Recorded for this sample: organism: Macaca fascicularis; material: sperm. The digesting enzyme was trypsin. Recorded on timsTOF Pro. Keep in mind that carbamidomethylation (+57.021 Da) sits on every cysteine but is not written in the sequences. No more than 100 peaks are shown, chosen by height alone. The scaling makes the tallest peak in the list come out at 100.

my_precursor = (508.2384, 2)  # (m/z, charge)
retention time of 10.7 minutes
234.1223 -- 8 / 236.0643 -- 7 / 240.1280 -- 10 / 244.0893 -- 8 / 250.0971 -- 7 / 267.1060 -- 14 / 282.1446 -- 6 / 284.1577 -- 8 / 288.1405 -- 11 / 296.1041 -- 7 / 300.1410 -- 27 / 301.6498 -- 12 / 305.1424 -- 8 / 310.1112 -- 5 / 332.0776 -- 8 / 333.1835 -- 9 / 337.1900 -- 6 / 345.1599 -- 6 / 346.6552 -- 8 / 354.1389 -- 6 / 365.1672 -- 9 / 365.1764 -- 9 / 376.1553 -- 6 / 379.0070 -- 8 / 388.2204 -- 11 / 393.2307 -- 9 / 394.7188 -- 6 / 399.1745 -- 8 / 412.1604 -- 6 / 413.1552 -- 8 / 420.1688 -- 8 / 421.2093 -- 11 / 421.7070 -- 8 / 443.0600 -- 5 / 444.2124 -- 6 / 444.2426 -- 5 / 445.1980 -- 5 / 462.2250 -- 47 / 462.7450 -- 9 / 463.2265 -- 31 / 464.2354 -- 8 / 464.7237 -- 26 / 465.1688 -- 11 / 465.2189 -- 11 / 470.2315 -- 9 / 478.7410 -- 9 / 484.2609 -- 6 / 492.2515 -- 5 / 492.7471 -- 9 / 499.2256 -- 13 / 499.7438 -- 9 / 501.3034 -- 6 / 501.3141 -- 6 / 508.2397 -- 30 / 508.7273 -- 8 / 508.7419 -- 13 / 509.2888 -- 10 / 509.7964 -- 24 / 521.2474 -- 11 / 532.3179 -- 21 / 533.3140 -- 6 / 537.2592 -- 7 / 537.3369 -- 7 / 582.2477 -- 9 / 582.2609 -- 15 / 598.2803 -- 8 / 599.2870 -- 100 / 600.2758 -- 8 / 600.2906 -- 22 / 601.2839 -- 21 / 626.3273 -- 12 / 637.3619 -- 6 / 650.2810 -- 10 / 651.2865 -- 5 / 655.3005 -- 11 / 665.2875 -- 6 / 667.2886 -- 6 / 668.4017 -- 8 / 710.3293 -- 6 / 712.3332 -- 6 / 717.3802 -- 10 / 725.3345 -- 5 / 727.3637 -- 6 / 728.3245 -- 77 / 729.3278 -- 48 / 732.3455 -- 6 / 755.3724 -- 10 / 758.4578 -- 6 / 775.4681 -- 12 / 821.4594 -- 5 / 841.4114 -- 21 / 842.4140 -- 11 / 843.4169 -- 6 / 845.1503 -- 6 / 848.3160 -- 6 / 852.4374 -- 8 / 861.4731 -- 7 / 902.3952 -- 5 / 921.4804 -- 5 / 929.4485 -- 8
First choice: SSLEHESAR, probability 0.99
Mods: none; Formula: C40H66N14O17; Calculated mass: 1014.4730 Da; Precursor error: -10.6 ppm; Intensity explained: 46%; Bonds covered: 6 of 8; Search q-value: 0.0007; Neutral mass: 1014.462 Da; Cleavage: one end was not made by the enzyme
Peaks accounted for: 599.2870 is y5, 728.3245 is y6, 729.3278 is y6 isotope, 462.2250 is y4, 463.2265 is y4 isotope, 508.2397 is precursor++, 300.1410 is y5++, 464.7237 is y8++, 600.2906 is y5 isotope, 841.4114 is y7, 582.2609 is y5-NH3, 508.7419 is precursor++ isotope, 499.2256 is precursor-H2O++, 421.2093 is y7++, 842.4140 is y7 isotope, 333.1835 is y3, 421.7070 is y7++ isotope, 665.2875 is b6-H2O, 444.2124 is y4-H2O, 354.1389 is internal-HES, 710.3293 is y6-H2O, 843.4169 is y7 2nd isotope, 445.1980 is y4-NH3